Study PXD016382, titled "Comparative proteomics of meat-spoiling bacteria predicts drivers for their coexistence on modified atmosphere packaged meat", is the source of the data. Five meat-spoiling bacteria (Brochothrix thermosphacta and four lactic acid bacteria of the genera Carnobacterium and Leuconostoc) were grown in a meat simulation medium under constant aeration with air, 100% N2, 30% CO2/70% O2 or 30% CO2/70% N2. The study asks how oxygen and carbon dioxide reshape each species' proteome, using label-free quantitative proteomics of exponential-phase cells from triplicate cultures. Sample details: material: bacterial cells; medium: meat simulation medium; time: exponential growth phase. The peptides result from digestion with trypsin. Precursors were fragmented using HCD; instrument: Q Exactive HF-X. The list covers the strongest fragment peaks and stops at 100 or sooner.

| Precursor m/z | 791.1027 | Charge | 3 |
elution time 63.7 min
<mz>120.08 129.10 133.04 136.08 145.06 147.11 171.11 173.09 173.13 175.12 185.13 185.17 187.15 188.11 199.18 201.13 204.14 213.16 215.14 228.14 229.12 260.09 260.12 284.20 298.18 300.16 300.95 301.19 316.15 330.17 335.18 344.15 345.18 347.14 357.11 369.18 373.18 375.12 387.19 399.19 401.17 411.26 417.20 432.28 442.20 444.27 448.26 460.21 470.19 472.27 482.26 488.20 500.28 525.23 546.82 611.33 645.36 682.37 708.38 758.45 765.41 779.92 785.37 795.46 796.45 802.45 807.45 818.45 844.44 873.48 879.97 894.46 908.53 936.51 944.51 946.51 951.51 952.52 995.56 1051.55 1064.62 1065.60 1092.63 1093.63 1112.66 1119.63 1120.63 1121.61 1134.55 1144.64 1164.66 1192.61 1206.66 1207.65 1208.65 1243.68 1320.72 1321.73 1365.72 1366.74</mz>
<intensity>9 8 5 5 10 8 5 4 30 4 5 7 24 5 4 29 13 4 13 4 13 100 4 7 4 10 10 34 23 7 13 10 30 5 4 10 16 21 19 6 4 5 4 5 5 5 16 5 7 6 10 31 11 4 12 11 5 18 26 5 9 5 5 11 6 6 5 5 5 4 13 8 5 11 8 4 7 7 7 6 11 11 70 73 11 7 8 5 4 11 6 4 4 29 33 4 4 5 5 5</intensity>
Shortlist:
- SLDALLAESDIVSIHVPYFPGK [99%]
PTMs: none; Elemental formula: C110H171N25O33; Theoretical neutral mass: 2370.2471 Da; Share of listed intensity explained: 28%; Backbone bonds with an ion: 17 of 21; Observed mass: 2370.286 Da; Residues the ladder does not order: S1-L2, S9-I11, S13-I14
Peak identities: 120.08 [F immonium], 129.10 [y1-H2O], 136.08 [Y immonium], 147.11 [y1], 173.13 [a2], 201.13 [b2], 204.14 [y2], 300.16 [internal LDA], 301.19 [y3], 316.15 [b3], 369.18 [b4-H2O], 387.19 [b4], 448.26 [y4], 482.26 [b5-H2O], 500.28 [b5], 611.33 [y5], 708.38 [y6], 779.92 [y14++], 807.45 [y7], 844.44 [y15++], 879.97 [y16++], 936.51 [y17++], 944.51 [y8], 1144.64 [y10], 1243.68 [y11]
Probably mixed in: SGDIDPSLIAYLMGK (2+, m/z 790.42): 145.06 [b2], 260.09 [b3], 335.18 [y3], 373.18 [b4], 488.20 [b5], 682.37 [y6], 1092.63 [y10], 1207.65 [y11]